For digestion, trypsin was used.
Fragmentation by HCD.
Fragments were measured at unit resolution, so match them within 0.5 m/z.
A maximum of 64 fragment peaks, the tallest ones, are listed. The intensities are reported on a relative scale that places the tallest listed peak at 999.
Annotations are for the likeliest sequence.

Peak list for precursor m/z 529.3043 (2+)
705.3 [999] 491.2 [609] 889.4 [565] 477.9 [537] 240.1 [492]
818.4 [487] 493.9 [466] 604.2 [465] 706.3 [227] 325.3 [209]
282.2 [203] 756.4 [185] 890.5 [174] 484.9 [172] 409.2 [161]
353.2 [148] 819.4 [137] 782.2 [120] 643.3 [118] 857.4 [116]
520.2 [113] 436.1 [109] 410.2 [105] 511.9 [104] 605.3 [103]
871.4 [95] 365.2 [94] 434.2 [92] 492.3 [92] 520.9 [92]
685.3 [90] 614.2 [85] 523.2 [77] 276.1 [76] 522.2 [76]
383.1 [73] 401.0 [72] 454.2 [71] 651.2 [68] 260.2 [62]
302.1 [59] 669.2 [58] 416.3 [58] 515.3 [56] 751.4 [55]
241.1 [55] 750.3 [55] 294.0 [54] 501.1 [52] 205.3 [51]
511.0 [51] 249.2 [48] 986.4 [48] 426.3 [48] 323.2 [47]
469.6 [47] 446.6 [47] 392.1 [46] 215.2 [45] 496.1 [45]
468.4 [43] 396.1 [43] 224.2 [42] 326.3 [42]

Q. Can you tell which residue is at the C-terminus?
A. Residue: arginine (R).

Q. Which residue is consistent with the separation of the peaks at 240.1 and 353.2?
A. The two peaks differ by 113.1; this matches leucine or isoleucine (L/I), residue mass 113.1.

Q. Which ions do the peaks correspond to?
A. 434.2 y4 | 491.2 y5 +G | 604.2 y6 +L | 705.3 y7 +T | 818.4 y8 +L | 889.4 y9 +A | 986.4 y10 +P | 493.9 y10 2+ | 240.1 b3 +APA | 353.2 b4 +L | 454.2 b5 +T | 871.4 y9-H2O | 484.9 y10-H2O 2+ | 436.1 b5-H2O | 426.3 a5 | 520.2 precursor-H2O 2+ | 492.3 y5 isotope | 605.3 y6 isotope | 706.3 y7 isotope | 819.4 y8 isotope | 890.5 y9 isotope

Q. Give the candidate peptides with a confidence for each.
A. {"APALTLGTSAR": 0.99}

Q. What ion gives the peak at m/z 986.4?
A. m/z 986.4, ion y10, the last 10 residues (PALTLGTSAR), charge 1+.

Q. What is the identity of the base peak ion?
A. The peak at m/z 705.3 belongs to y7, i.e. the last 7 residues (TLGTSAR), charge 1+.

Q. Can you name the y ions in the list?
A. y4, y5, y6, y7, y8, y9 and y10.